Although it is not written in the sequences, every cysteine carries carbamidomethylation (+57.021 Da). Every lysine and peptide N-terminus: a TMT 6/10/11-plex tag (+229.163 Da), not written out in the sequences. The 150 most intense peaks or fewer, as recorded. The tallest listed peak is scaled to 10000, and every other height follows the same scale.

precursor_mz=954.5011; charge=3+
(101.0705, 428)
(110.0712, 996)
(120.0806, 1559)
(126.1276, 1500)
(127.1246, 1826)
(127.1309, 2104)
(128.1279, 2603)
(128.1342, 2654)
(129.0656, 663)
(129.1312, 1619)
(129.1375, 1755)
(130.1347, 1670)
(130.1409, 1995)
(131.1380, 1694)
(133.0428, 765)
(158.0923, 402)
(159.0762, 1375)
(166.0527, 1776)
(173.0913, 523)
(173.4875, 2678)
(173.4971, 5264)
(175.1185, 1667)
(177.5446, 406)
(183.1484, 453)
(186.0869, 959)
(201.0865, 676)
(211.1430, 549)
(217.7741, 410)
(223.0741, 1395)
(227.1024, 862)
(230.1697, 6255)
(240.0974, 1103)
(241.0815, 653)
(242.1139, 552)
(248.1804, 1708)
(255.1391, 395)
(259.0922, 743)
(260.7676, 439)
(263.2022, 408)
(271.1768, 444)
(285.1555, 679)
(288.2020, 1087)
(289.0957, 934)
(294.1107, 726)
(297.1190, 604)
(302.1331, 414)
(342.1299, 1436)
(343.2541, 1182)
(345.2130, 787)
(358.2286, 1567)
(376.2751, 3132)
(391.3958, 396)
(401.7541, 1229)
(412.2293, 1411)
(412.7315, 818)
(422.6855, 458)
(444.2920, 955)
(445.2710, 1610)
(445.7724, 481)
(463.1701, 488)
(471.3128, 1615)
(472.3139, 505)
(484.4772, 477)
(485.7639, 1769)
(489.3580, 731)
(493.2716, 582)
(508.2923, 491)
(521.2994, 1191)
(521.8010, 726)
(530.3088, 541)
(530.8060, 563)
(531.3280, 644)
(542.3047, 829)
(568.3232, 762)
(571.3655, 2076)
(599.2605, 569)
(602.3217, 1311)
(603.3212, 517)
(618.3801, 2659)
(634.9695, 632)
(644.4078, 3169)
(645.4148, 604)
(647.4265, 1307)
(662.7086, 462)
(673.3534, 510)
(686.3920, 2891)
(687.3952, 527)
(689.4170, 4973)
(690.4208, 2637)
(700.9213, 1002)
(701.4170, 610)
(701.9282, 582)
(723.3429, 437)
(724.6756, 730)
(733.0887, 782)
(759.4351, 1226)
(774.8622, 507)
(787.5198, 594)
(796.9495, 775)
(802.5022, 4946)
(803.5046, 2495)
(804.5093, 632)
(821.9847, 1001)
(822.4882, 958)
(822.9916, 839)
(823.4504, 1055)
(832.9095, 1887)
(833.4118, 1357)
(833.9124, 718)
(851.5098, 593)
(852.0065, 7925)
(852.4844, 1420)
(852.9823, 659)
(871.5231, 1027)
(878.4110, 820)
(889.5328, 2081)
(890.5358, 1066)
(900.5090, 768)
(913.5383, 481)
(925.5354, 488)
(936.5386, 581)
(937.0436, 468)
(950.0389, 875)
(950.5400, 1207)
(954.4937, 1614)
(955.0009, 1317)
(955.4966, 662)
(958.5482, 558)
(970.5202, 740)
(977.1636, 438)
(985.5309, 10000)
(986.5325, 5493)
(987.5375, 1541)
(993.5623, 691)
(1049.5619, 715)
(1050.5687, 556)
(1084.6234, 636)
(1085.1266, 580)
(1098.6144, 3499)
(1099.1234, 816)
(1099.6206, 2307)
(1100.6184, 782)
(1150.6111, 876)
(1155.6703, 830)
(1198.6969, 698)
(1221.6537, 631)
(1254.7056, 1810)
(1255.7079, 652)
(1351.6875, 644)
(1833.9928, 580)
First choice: QLFALSCTAEEQGVLPEDLSGVIR, very strong
Mods: only the fixed ones | Formula: C122[13C]4H206N31[15N]O41S | Error: -1.0 ppm | Backbone bonds with an ion: 18 of 23 | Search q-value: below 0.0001 | Neutral mass: 2860.481 Da | Order not fixed by the main ion series: E10-Q12, G13-V14, P16-E17, G21-V22
Assignments:
y1 175.1185
y2 288.2020
y4 444.2920
y5 531.3280
y6 644.4078
y7 759.4351
y9 985.5309
y9²⁺ 493.2716
y10 1098.6144
y12 1254.7056
b1 358.2286
b2 471.3128
b3 618.3801
b4 689.4170
b5 802.5022
b6 889.5328
b7 1049.5619
b8 1150.6111
b9 1221.6537
y1-NH3 158.0923
y2-NH3 271.1768
b6-H2O 871.5231
internal-QGV 285.1555
internal-TAE 302.1331
internal-PED 342.1299
imm(Q) 101.0705
imm(F) 120.0806
imm(C(cam)) 133.0428
intact tag 230.1697
reporter 126.1276
reporter 127.1246
reporter 127.1309
reporter 128.1279
reporter 128.1342
reporter 129.1312
reporter 129.1375
reporter 130.1347
reporter 130.1409
reporter 131.1380
b2 M+1 472.3139
y6 M+1 645.4148
b4 M+1 690.4208
b5 M+1 803.5046
b5 M+2 804.5093
b6 M+1 890.5358
y9 M+1 986.5325
y9 M+2 987.5375
b7 M+1 1050.5687
y10 M+1 1099.6206
y10 M+2 1100.6184
y12 M+1 1255.7079

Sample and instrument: Sample organism: Sus scrofa domesticus. Sample details: strain: Large White; material: myocardial tissue. Digestion of the proteins employed trypsin. Peptides were fragmented with HCD and the spectra were recorded on Orbitrap Fusion.